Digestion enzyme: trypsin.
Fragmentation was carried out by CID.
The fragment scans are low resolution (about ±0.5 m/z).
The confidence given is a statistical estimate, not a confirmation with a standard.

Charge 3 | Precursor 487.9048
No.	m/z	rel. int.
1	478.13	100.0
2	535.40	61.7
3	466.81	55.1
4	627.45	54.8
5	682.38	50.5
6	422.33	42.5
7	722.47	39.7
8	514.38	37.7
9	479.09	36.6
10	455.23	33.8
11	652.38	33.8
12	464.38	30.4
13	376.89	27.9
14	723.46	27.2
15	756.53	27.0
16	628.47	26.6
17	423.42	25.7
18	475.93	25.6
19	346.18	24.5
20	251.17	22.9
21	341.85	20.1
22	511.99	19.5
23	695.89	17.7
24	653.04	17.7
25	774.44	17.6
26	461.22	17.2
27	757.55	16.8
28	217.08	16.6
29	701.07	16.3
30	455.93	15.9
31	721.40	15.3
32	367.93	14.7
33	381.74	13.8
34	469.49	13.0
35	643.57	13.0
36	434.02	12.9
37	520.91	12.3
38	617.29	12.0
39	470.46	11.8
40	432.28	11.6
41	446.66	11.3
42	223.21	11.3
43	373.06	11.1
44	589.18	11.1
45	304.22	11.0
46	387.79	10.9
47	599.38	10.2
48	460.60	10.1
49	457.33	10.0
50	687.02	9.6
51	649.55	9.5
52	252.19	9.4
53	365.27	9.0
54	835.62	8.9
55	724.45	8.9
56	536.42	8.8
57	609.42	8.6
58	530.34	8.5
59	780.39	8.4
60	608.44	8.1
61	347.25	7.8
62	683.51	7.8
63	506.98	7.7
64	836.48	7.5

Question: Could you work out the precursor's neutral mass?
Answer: (m/z − 1.00728) × 3 = 1460.693 Da.

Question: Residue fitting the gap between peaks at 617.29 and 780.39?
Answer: Here the gap is 163.10, a match for tyrosine (Y) with its residue mass of 163.06.

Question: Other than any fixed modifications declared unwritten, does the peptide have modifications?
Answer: Yes, this peptide has oxidation on M8.

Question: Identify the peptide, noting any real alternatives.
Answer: ASKQDSYM(ox)LGFAK
P(correct): 99%

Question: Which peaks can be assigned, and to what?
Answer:
341.85	y6^2
365.27	y3
422.33	y4
455.23	b8-H2O^2
464.38	b8^2 or y12^3
466.81	y8^2
520.91	b9^2
530.34	b5
535.40	y5
536.42	y5 13C
617.29	b6
652.38	y11^2
682.38	y6
683.51	y6 13C
695.89	y12^2
780.39	b7

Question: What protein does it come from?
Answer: ADP/ATP translocase (CGI_10025401, K1R0Y9), residues 102 to 114; it is shared, with other genes numbering 3.

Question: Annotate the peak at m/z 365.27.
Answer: It is y3 at m/z 365.27: the last 3 residues (FAK), charge 1+.

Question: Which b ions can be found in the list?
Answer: b5, b6, b7 and b9.

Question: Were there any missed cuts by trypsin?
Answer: 1 skipped, after K3.